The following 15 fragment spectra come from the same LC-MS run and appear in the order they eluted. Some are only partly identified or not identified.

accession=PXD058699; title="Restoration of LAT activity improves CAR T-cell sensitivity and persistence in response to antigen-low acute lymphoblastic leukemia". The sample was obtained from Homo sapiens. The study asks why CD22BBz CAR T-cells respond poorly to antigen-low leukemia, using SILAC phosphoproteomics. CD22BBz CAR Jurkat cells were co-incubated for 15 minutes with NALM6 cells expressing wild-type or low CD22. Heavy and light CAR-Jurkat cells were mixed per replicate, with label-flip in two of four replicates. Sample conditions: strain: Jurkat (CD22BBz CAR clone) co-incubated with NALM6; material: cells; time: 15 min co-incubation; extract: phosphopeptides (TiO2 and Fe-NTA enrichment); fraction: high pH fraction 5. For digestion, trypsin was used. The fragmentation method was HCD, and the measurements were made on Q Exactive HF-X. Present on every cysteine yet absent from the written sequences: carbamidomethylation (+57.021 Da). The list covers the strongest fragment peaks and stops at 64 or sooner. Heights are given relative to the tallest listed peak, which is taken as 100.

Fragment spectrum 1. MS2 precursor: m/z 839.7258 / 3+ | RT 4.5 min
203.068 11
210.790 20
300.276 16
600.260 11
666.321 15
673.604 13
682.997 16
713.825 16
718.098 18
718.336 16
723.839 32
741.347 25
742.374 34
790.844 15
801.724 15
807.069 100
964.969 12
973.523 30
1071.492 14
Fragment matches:
- 1071.49: y11
- 600.26: b13(2+)
- 666.32: b14(2+)
- 723.84: b15(2+)
- 964.97: b21(2+)
- 973.52: y11-98
- 807.07: p-98(3+)
Best candidate: K[Label:2H(4)]DEGEGAAGAGDHK[Label:2H(4)]DPSLGAGEAAS[Phospho]K[Label:2H(4)] 0.40 / K[Label:2H(4)]DEGEGAAGAGDHK[Label:2H(4)]DPS[Phospho]LGAGEAASK[Label:2H(4)] 0.15
Positional isomers that this scan does not fully resolve.

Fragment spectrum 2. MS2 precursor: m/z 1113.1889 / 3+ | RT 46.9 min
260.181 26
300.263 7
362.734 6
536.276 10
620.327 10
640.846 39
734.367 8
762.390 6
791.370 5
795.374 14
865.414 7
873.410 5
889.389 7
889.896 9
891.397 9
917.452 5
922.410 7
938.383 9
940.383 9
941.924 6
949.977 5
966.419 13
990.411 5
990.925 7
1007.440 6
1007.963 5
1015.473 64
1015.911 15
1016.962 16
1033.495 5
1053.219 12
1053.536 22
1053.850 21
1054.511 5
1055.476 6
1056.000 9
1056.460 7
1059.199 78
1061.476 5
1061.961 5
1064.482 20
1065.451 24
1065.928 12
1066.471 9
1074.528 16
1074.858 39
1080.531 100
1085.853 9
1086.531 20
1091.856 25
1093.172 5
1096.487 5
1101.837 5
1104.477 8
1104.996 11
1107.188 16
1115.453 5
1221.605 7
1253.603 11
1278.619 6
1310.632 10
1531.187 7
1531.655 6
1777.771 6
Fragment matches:
- 362.73: y6(2+)
- 640.85: y12(2+)
- 762.39: y15(2+)
- 1253.60: y24(2+)
- 1310.63: y25(2+)
- 260.18: b2
- 1221.61: y24-64(2+)
- 1531.19: y28-17(2+)
- 620.33: b5-98
- 734.37: b6-98
- 1080.53: p-98(3+)
- 1091.86: p-64(3+)
- 1107.19: p-18(3+)
Best candidate: R[Label:13C(6)]PQYS[Phospho]NPPVQGEVM[Oxidation]EGADNQGAGEQGR[Label:13C(6)]PVR[Label:13C(6)] 0.60

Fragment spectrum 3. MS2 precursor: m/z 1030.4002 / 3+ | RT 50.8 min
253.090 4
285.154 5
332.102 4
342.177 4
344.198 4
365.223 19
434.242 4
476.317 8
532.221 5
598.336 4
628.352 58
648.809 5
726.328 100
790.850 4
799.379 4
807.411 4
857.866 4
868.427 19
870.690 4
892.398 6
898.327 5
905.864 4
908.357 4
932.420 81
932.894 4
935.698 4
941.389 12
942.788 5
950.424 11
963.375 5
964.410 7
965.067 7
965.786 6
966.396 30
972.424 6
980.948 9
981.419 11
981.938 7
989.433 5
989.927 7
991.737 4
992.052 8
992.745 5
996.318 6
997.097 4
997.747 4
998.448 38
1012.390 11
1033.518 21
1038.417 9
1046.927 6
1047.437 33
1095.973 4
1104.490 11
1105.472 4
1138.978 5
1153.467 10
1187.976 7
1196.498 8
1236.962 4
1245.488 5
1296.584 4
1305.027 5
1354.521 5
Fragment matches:
- 344.20: y2
- 476.32: y3
- 807.41: y6
- 1033.52: y8
- 790.85: y13(2+)
- 905.86: y15(2+)
- 941.39: y16(2+)
- 1047.44: y18(2+)
- 1153.47: y20(2+)
- 1236.96: y21(2+)
- 285.15: b3
- 342.18: b4
- 996.32: b9
- 1296.58: y11-98
- 648.81: y11-98(2+)
- 799.38: y14-98(2+)
- 892.40: y16-98(2+)
- 932.89: y16-17(2+)
- 998.45: y18-98(2+)
- 1038.42: y18-18(2+)
- 1104.49: y20-98(2+)
- 1187.98: y21-98(2+)
- 1245.49: y22-98(2+)
- 898.33: b9-98
- 997.75: p-98(3+)
- 332.10: int NGC
Best candidate: GLNGCDS[Phospho]PDPDADDSVGHS[Phospho]PESEDK[Label:2H(4)]YR[Label:13C(6)] 0.98

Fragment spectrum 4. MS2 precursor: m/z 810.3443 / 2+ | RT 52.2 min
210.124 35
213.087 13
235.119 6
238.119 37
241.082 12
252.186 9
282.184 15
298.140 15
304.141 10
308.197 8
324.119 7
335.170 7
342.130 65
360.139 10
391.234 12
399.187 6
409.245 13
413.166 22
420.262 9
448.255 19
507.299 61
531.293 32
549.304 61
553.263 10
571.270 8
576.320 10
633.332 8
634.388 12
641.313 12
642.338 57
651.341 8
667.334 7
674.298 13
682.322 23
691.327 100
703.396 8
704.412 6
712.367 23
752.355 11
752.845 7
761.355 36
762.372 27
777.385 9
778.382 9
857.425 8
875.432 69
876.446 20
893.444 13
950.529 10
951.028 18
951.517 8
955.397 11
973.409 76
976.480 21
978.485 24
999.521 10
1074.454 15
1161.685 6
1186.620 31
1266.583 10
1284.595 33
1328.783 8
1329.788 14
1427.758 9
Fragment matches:
- 282.18: y2
- 507.30: y4
- 674.30: y5
- 973.41: y8
- 1074.45: y9
- 1284.60: y11
- 691.33: y12(2+)
- 576.32: y5-98
- 778.38: y7-98
- 875.43: y8-98
- 955.40: y8-18
- 976.48: y9-98
- 1186.62: y11-98
- 1266.58: y11-18
- 642.34: y12-98(2+)
- 682.32: y12-18(2+)
- 238.12: b3-98
- 335.17: b4-98
- 448.26: b5-98
- 549.30: b6-98
- 761.36: p-98(2+)
- 308.20: int PPL
- 409.25: int PPLT
Best candidate: GT[Phospho]PPLTPSDS[Phospho]PQTR[Label:13C(6)] 0.99

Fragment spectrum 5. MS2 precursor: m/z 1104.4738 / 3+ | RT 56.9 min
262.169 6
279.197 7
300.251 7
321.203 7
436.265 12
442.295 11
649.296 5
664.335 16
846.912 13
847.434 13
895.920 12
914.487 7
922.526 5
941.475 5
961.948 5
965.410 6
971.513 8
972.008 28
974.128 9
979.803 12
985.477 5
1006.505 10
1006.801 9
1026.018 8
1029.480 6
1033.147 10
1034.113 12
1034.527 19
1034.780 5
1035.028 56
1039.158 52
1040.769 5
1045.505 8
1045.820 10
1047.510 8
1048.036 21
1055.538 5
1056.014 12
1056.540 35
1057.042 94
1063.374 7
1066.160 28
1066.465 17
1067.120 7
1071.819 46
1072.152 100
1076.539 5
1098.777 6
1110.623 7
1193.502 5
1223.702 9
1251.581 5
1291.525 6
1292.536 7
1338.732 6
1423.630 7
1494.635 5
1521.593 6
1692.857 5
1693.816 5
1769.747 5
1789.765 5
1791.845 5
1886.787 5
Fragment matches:
- 279.20: y2
- 664.34: y11(2+)
- 895.92: y15(2+)
- 1063.37: b9
- 1521.59: b13
- 262.17: y2-17
- 1692.86: y15-98
- 846.91: y15-98(2+)
- 1066.47: y18-18(2+)
- 649.30: b6-98
- 965.41: b9-98
- 1193.50: b11-98
- 1423.63: b13-98
- 1886.79: b17-98
- 1071.82: p-98(3+)
- 1072.15: p-98(3+) iso1
Best candidate: R[Label:13C(6)]NTSS[Phospho]DNSDVEVMPAQS[Phospho]PR[Label:13C(6)]EDEESSIQK[Label:2H(4)] 0.20 / R[Label:13C(6)]NTS[Phospho]SDNSDVEVMPAQS[Phospho]PR[Label:13C(6)]EDEESSIQK[Label:2H(4)] 0.20 / R[Label:13C(6)]NT[Phospho]SSDNSDVEVMPAQS[Phospho]PR[Label:13C(6)]EDEESSIQK[Label:2H(4)] 0.10 / R[Label:13C(6)]NTSSDNS[Phospho]DVEVMPAQS[Phospho]PR[Label:13C(6)]EDEESSIQK[Label:2H(4)] 0.05
Positional isomers that this scan does not fully resolve.

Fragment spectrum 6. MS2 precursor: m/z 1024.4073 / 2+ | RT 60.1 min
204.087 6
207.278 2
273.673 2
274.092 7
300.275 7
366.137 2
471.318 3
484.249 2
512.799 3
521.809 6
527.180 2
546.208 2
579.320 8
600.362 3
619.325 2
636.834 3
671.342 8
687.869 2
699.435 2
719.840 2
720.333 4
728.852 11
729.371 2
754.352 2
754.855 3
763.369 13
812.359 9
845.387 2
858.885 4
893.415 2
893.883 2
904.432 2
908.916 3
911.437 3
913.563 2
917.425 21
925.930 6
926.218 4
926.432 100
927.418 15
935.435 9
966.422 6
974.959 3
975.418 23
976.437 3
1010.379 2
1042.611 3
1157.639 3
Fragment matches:
- 471.32: y3
- 600.36: y4
- 699.44: y5
- 913.56: y7
- 1042.61: y8
- 521.81: y8(2+)
- 1157.64: y9
- 579.32: y9(2+)
- 636.83: y10(2+)
- 720.33: y11(2+)
- 512.80: y8-18(2+)
- 671.34: y11-98(2+)
- 728.85: y12-98(2+)
- 812.36: y13-98(2+)
- 893.88: y14-98(2+)
- 975.42: p-98(2+)
Best candidate: YYS[Phospho]DS[Phospho]DDELTVEQR[Label:13C(6)]R[Label:13C(6)] 0.98

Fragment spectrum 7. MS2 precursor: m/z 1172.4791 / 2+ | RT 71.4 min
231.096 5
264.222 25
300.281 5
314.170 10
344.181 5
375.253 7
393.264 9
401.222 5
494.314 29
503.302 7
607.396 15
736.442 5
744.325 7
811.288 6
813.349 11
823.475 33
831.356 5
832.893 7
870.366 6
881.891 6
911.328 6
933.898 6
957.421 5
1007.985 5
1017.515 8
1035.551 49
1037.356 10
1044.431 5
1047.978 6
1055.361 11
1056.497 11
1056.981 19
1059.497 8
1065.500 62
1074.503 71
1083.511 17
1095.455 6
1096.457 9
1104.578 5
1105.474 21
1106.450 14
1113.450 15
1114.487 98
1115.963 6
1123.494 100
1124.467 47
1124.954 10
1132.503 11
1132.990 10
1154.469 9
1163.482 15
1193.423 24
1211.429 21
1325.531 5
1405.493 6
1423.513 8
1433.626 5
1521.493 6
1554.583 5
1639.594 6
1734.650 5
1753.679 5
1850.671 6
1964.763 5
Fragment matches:
- 264.22: y2
- 393.26: y3
- 494.31: y4
- 607.40: y5
- 736.44: y6
- 823.48: y7
- 1035.55: y9
- 1433.63: y13
- 881.89: y15(2+)
- 744.33: b6
- 911.33: b7
- 1055.36: b9
- 1521.49: b13
- 1850.67: b16
- 375.25: y3-18
- 1104.58: y10-98
- 832.89: y15-98(2+)
- 1106.45: y19-17(2+)
- 813.35: b7-98
- 870.37: b8-98
- 1037.36: b9-18
- 1044.43: b10-98
- 1211.43: b11-98
- 1423.51: b13-98
- 1639.59: b15-98
- 1123.49: p-98(2+)
- 1163.48: p-18(2+)
- 231.10: int TE
- 344.18: int EIT
Best candidate: DTYSDR[Label:13C(6)]S[Phospho]GSSS[Phospho]PDSEITELK[Label:2H(4)] 0.75 / DTYSDR[Label:13C(6)]SGS[Phospho]SS[Phospho]PDSEITELK[Label:2H(4)] 0.10 / DTYSDR[Label:13C(6)]SGSS[Phospho]S[Phospho]PDSEITELK[Label:2H(4)] 0.05
Positional isomers that this scan does not fully resolve.

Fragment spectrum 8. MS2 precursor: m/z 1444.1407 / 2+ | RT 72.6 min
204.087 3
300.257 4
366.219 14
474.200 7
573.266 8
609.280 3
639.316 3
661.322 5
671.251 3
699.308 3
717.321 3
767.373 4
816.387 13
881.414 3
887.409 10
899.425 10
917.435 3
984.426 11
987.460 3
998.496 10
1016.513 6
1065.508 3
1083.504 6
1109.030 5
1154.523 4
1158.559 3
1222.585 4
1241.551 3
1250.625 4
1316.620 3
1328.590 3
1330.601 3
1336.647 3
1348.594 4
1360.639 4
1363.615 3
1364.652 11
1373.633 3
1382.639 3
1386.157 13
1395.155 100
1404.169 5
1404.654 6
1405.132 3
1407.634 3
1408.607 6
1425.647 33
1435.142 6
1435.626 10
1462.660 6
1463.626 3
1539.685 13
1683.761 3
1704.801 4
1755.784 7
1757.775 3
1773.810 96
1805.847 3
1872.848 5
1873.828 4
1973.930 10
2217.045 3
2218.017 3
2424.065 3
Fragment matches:
- 366.22: y3
- 639.32: y6
- 767.37: y8
- 984.43: y10
- 1083.50: y11
- 1154.52: y12
- 1241.55: y13
- 1328.59: y14
- 1425.65: y15
- 1539.69: y16
- 1773.81: y18
- 887.41: y18(2+)
- 1872.85: y19
- 1973.93: y20
- 987.46: y20(2+)
- 1065.51: y22(2+)
- 2217.05: y23
- 1109.03: y23(2+)
- 1158.56: y24(2+)
- 1222.59: y25(2+)
- 1360.64: y27(2+)
- 671.25: b5
- 1348.59: b12
- 1462.66: b13
- 1407.63: y15-18
- 1408.61: y15-17
- 1755.78: y18-18
- 474.20: b4-98
- 573.27: b5-98
- 717.32: b7-98
- 816.39: b8-98
- 917.44: b9-98
- 1016.51: b10-98
- 1250.63: b12-98
- 1330.60: b12-18
- 1364.65: b13-98
- 1805.85: b18-98
- 2424.07: b25-98
- 1395.16: p-98(2+)
- 1435.14: p-18(2+)
- 1435.63: p-17(2+)
Best candidate: S[Phospho]FEQVSGVTVPHNPSSAVGCGAGTDANR[Label:13C(6)] 0.99

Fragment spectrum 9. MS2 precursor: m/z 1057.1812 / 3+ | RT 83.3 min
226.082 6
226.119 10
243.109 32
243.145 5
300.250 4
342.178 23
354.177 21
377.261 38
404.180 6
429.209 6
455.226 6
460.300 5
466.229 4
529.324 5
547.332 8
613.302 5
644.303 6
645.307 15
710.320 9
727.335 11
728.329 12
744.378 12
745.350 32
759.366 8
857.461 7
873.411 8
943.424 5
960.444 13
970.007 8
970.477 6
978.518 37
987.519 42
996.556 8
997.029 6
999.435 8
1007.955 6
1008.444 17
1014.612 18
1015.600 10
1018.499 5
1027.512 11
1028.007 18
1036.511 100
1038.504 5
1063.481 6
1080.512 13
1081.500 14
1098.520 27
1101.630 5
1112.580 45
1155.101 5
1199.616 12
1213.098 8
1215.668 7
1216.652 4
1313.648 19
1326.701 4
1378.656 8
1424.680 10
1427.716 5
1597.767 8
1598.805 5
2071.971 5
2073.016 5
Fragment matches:
- 377.26: y3
- 645.31: y5
- 744.38: y6
- 857.46: y7
- 1112.58: y10
- 1199.62: y11
- 1313.65: y12
- 1036.51: y19(2+)
- 1213.10: y22(2+)
- 243.11: b2
- 342.18: b3
- 429.21: b4
- 644.30: b6
- 745.35: b7
- 1098.52: b10
- 460.30: y4-98
- 547.33: y5-98
- 1014.61: y10-98
- 1101.63: y11-98
- 1424.68: y13-17
- 987.52: y19-98(2+)
- 1027.51: y19-18(2+)
- 1028.01: y19-17(2+)
- 226.08: b2-17
- 727.34: b7-18
- 728.33: b7-17
- 1080.51: b10-18
- 1081.50: b10-17
- 226.12: int PQ
- 354.18: int PQQ
- 404.18: int SSQT
- 455.23: int QTPQ
Best candidate: NQVSSQTPQQPPTSTFQNSPSALVST[Phospho]PVR[Label:13C(6)] 0.85 / NQVSSQTPQQPPTSTFQNSPSALVS[Phospho]TPVR[Label:13C(6)] 0.15
Positional isomers that this scan does not fully resolve.

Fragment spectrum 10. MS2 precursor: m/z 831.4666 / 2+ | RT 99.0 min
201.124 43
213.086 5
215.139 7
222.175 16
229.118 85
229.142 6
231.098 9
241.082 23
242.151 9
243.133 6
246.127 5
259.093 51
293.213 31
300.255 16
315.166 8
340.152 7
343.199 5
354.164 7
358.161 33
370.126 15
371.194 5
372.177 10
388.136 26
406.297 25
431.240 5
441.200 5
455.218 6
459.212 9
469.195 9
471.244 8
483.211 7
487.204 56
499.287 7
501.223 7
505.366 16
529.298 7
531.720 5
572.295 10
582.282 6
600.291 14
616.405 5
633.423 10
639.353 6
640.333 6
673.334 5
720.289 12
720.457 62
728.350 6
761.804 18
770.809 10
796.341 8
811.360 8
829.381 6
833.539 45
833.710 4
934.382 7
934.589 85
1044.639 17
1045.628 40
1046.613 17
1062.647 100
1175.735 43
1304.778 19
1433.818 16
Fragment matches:
- 222.18: y2
- 293.21: y3
- 406.30: y4
- 505.37: y5
- 633.42: y6
- 720.46: y7
- 833.54: y8
- 934.59: y9
- 1062.65: y10
- 1175.74: y11
- 1304.78: y12
- 1433.82: y13
- 229.12: b2
- 358.16: b3
- 487.20: b4
- 600.29: b5
- 728.35: b6
- 1044.64: y10-18
- 1045.63: y10-17
- 340.15: b3-18
- 469.20: b4-18
- 582.28: b5-18
- 201.12: a2
- 459.21: a4
- 572.30: a5
- 215.14: int TL
- 231.10: int EE-28
- 241.08: int EE-18
- 242.15: int IQ
- 243.13: int EI
- 259.09: int EE
- 315.17: int SQV
- 343.20: int IQT
- 354.16: int EEI-18
- 370.13: int EEE-18
- 371.19: int EIQ
- 372.18: int EEI
- 388.14: int EEE
- 501.22: int EEEI
Best candidate: VEEEIQTLSQVLAAK[Label:2H(4)] 0.99

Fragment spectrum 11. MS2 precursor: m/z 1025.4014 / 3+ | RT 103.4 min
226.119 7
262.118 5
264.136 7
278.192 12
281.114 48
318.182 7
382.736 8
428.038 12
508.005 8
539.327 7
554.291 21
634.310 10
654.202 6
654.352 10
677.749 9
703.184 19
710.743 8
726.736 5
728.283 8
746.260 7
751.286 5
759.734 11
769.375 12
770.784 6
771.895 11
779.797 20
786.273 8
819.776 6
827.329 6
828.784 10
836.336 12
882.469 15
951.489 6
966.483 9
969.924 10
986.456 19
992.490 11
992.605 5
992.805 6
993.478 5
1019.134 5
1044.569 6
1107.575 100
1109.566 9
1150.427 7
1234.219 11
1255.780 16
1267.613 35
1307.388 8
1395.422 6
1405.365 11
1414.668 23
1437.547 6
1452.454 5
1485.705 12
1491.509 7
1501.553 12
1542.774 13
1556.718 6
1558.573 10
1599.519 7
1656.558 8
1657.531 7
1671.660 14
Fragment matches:
- 539.33: y5
- 654.35: y6
- 769.38: y7
- 882.47: y8
- 1107.58: y10
- 554.29: y10(2+)
- 1267.61: y11
- 634.31: y11(2+)
- 1414.67: y12
- 1485.71: y13
- 1556.72: y14
- 1405.37: b11
- 703.18: b11(2+)
- 759.73: b12(2+)
- 993.48: y9-17
- 1307.39: b11-98
- 654.20: b11-98(2+)
- 710.74: b12-98(2+)
- 1491.51: b13-98
- 746.26: b13-98(2+)
- 226.12: int PQ
Best candidate: AMDNHS[Phospho]DS[Phospho]EEELAAFCPQLDDSTVAR[Label:13C(6)] 0.90

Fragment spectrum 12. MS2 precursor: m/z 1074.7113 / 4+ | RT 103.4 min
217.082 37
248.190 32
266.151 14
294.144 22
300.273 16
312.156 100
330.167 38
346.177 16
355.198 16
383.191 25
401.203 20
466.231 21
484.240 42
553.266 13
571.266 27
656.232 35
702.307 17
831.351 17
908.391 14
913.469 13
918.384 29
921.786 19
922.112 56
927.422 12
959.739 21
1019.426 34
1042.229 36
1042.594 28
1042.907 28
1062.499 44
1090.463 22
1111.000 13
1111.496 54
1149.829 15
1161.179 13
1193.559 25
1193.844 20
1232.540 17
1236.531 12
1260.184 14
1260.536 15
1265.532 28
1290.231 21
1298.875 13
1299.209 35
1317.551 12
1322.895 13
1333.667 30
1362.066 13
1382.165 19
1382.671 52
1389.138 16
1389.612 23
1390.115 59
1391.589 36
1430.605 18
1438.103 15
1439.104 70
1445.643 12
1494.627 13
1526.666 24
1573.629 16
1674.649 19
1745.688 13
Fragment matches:
- 248.19: y2
- 913.47: y8
- 1526.67: y13
- 1111.50: y19(2+)
- 1362.07: y23(2+)
- 908.39: y23(3+)
- 1439.10: y25(2+)
- 959.74: y25(3+)
- 1149.83: y30(3+)
- 1236.53: y32(3+)
- 1265.53: y33(3+)
- 1299.21: y34(3+)
- 1322.90: y35(3+)
- 1389.61: y37(3+)
- 217.08: b2
- 330.17: b3
- 401.20: b4
- 1062.50: y19-98(2+)
- 1390.12: y25-98(2+)
- 1430.61: y25-17(2+)
- 1494.63: y26-17(2+)
- 312.16: b3-18
- 383.19: b4-18
- 484.24: b5-18
- 571.27: b6-18
- 831.35: b8-18
- 918.38: b9-18
- 656.23: int PGPCED
Best candidate: ESLATSEMSAFHQPGPCEDPSCLTHGDYYDNLSLAS[Phospho]PK[Label:2H(4)] 0.60 / ESLATSEMSAFHQPGPCEDPSCLTHGDYYDNLS[Phospho]LASPK[Label:2H(4)] 0.20 / ESLATSEMSAFHQPGPCEDPSCLTHGDYY[Phospho]DNLSLASPK[Label:2H(4)] 0.05
Positional isomers that this scan does not fully resolve.

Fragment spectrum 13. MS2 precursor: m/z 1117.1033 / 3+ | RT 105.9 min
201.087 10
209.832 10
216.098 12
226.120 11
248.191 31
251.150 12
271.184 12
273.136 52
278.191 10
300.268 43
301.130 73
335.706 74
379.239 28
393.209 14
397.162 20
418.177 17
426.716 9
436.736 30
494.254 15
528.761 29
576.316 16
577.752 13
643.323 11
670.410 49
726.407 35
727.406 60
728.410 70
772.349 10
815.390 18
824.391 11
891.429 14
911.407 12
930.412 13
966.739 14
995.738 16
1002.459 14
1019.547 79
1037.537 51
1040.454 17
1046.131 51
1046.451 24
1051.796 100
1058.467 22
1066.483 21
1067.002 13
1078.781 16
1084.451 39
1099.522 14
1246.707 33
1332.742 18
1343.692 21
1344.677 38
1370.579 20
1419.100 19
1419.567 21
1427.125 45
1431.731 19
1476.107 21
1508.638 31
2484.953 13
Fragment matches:
- 379.24: y3
- 271.18: y4(2+)
- 670.41: y5
- 335.71: y5(2+)
- 436.74: y7(2+)
- 494.25: y8(2+)
- 577.75: y9(2+)
- 301.13: b2
- 528.76: y9-98(2+)
- 824.39: y14-98(2+)
- 1419.10: y23-98(2+)
- 1476.11: y24-98(2+)
- 397.16: b3-18
- 273.14: a2
- 1084.45: p-98(3+)
Best candidate: HYNS[Phospho]FEEDELMEFSELDS[Phospho]DSDER[Label:13C(6)]PTR[Label:13C(6)] 0.85

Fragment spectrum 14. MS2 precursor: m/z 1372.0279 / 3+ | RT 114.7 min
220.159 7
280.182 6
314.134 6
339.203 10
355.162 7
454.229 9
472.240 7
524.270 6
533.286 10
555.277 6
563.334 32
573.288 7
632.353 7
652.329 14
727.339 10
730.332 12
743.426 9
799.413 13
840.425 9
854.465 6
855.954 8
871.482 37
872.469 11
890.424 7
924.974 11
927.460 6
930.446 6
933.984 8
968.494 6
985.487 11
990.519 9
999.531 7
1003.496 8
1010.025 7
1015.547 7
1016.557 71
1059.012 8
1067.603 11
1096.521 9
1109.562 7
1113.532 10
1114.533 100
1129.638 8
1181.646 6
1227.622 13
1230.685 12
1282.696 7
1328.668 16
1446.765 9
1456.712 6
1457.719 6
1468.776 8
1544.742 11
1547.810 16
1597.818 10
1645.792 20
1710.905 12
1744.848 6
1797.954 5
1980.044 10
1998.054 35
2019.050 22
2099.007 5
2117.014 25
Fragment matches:
- 280.18: y2
- 563.33: y5
- 730.33: y6
- 930.45: y8
- 1114.53: y10
- 1227.62: y11
- 1328.67: y12
- 1457.72: y13
- 1544.74: y14
- 1645.79: y15
- 1744.85: y16
- 2117.01: y20
- 1059.01: y20(2+)
- 220.16: b2
- 533.29: b5
- 743.43: b7
- 871.48: b8
- 1067.60: b10
- 1181.65: b11
- 1282.70: b12
- 1468.78: b13
- 1597.82: b14
- 799.41: b14(2+)
- 1710.91: b15
- 855.95: b15(2+)
- 1998.05: b18
- 999.53: b18(2+)
- 632.35: y6-98
- 1016.56: y10-98
- 1096.52: y10-18
- 1129.64: y11-98
- 1230.69: y12-98
- 1446.77: y14-98
- 1547.81: y15-98
- 2019.05: y20-98
- 2099.01: y20-18
- 1010.03: y20-98(2+)
- 854.47: b8-17
- 933.98: b17-18(2+)
- 1980.04: b18-18
- 990.52: b18-18(2+)
- 314.13: int PSE
- 339.20: int PIQ
- 472.24: int PSSTV
- 524.27: int PSEPI
- 573.29: int PSSTVT
- 652.33: int PSEPIQ
- 727.34: int PVNTWE
Best candidate: SK[Label:2H(4)]PSEPIQPVNTWEISSLPSSTVTSETLPSSLS[Phospho]PSVEK[Label:2H(4)] 0.99

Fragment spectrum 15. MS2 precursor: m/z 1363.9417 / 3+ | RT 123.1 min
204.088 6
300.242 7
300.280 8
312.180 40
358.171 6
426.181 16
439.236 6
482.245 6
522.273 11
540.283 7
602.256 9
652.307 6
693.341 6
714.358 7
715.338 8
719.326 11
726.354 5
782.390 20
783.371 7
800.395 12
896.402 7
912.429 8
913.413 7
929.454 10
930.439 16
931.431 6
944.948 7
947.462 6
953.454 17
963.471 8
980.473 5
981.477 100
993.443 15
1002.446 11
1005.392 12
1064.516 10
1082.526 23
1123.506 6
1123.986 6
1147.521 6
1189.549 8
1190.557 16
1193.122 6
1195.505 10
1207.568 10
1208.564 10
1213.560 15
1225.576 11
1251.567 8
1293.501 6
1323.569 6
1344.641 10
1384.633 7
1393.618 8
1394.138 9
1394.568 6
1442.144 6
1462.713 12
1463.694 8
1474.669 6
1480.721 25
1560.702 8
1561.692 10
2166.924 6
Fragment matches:
- 312.18: y2
- 540.28: y4
- 726.35: y6
- 981.48: y9
- 1082.53: y10
- 1213.56: y11
- 1480.72: y14
- 1002.45: y19(2+)
- 2166.92: y20
- 1393.62: y26(2+)
- 1442.14: y27(2+)
- 358.17: b3
- 947.46: b9
- 1207.57: b11
- 522.27: y4-18
- 652.31: y5-17
- 963.47: y9-18
- 482.25: y9-18(2+)
- 1064.52: y10-18
- 1462.71: y14-18
- 1463.69: y14-17
- 782.39: y15-98(2+)
- 953.45: y19-98(2+)
- 993.44: y19-18(2+)
- 1123.51: y21-18(2+)
- 1123.99: y21-17(2+)
- 1474.67: y28-98(2+)
- 602.26: b6-17
- 714.36: b7-18
- 715.34: b7-17
- 929.45: b9-18
- 930.44: b9-17
- 1189.55: b11-18
- 1190.56: b11-17
- 1344.64: b13-17
- 1208.56: b11 iso1
Best candidate: QTQFGGLNTPYPGGLNT[Phospho]PYPGGMT[Phospho]PGLMTPGTGELDMR[Label:13C(6)] 0.80 / QTQFGGLNTPYPGGLNTPY[Phospho]PGGMT[Phospho]PGLMTPGTGELDMR[Label:13C(6)] 0.05
Positional isomers that this scan does not fully resolve.